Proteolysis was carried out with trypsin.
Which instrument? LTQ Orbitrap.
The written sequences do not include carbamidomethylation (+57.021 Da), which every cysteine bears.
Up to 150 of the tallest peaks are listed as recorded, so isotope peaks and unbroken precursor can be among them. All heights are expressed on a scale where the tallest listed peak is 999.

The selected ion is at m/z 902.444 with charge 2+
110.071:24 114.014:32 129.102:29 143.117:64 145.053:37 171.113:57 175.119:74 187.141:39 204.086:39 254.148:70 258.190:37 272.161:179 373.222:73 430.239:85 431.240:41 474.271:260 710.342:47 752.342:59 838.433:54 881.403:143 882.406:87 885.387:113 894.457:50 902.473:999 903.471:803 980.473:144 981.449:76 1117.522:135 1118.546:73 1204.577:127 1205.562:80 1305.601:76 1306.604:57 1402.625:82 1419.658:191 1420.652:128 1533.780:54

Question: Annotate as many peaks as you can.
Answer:
110.071 → imm(H)
143.117 → a2
171.113 → b2
175.119 → y1
254.148 → b3-H2O
272.161 → b3
710.342 → y12(2+)
980.473 → y8
1117.522 → y9
1204.577 → y10
1305.601 → y11
1306.604 → y11 iso1
1402.625 → y12-NH3
1419.658 → y12
1420.652 → y12 iso1

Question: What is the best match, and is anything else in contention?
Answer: GITINTSHIEYDTPSR - 99%

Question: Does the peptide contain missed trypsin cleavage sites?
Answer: No, none.

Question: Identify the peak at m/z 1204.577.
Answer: The annotation at m/z 1204.577 is y10, which stands for the last 10 residues (SHIEYDTPSR), charge 1+.